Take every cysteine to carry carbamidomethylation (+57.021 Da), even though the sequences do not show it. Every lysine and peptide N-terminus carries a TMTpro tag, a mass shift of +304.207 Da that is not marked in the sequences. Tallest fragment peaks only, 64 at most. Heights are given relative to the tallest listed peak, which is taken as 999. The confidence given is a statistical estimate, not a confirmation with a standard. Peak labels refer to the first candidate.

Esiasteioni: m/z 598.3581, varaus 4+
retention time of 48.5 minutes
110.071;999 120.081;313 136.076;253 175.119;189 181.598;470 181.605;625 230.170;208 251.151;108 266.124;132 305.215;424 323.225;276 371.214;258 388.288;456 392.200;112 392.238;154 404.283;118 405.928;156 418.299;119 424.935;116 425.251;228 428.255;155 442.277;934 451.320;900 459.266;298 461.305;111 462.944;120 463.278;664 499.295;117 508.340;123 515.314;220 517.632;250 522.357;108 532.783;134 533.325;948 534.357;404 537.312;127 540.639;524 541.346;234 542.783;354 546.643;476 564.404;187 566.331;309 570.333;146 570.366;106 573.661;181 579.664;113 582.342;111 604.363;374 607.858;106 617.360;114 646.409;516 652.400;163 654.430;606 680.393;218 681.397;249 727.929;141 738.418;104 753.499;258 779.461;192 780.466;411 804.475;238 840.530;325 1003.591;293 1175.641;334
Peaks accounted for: 175.119 [y1] | 442.277 [y4] | 541.346 [y5] | 654.430 [y6] | 753.499 [y7] | 840.530 [y8] | 1003.591 [y9] | 1175.641 [y11] | 804.475 [y12^2] | 582.342 [y13^3] | 418.299 [b1] | 533.325 [b2] | 646.409 [b3] | 392.238 [b4^2] | 405.928 [b5^3] | 424.935 [b6^3] | 463.278 [b7^3] | 517.632 [b8^3] | 546.643 [b9^3] | 579.664 [b10^3] | 617.360 [b11^3] | 425.251 [y4-NH3] | 515.314 [b2-H2O] | 251.151 [internal LH] | 570.366 [internal HK] | 110.071 [immonium H] | 136.076 [immonium Y] | 305.215 [cleaved tag]
Best match: IDLHKGDYSVLVPGLR
Reliability: 99%
PTMs: only the fixed ones
Molecular formula: C97[13C]14H182N24[15N]4O29
Calculated monoisotopic mass: 2389.3979 Da
Matched intensity: 51%
Cleavages seen: 13 of 15
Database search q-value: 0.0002
Protein match: Prolow-density lipoprotein receptor-related protein 1 (Lrp1, Q91ZX7)
Stretches of unproven order: P13-L15

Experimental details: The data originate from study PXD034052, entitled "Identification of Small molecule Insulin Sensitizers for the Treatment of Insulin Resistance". Species: Mus musculus. Sample conditions: multiplex: pooled TMTpro-16plex channels of mixed experimental conditions. For digestion, trypsin was used. Instrument and fragmentation method: Orbitrap Eclipse, HCD.